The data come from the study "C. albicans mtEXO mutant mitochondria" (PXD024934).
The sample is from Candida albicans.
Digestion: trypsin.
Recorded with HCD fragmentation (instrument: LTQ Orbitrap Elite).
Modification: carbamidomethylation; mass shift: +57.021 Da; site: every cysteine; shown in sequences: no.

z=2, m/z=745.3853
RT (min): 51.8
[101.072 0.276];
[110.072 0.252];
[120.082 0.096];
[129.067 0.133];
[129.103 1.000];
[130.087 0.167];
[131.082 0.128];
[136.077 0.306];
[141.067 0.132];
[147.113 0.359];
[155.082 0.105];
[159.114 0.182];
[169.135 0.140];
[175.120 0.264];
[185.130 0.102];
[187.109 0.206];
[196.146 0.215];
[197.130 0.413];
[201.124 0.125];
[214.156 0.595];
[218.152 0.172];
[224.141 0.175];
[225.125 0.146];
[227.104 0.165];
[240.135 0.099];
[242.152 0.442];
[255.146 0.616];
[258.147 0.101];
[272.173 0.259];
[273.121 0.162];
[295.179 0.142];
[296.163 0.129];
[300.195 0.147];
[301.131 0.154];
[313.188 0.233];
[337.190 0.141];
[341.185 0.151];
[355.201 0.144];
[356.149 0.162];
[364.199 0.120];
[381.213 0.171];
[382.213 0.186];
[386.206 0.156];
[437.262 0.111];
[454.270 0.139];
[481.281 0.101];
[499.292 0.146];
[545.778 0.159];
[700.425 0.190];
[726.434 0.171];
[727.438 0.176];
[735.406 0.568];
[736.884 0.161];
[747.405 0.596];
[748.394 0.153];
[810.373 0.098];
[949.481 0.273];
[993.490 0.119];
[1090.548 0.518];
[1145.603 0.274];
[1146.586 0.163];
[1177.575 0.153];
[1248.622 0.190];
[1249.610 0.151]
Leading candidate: QLASPEEPGTVYAK (confidence 99%)
Modified residues: none; Formula: C66H104N16O23; Share of listed intensity explained: 48%; Protein: Sepiapterin reductase family protein (CAALFM_C104430CA, A0A1D8PDA0); Residues: 213-226; Organism: Candida albicans
Peaks accounted for: 147.113 (y1), 218.152 (y2), 381.213 (y3), 735.406 (y7), 993.490 (y9), 1090.548 (y10), 545.778 (y10^2), 1177.575 (y11), 1248.622 (y12), 242.152 (b2), 313.188 (b3), 129.103 (y1-18), 130.087 (y1-17), 201.124 (y2-17), 224.141 (b2-18), 225.125 (b2-17), 295.179 (b3-18), 296.163 (b3-17), 382.213 (b4-18), 101.072 (a1), 214.156 (a2), 240.135 (internal GTV-18), 258.147 (internal GTV), 355.201 (internal PGTV), 356.149 (internal PEE), 136.077 (immonium Y)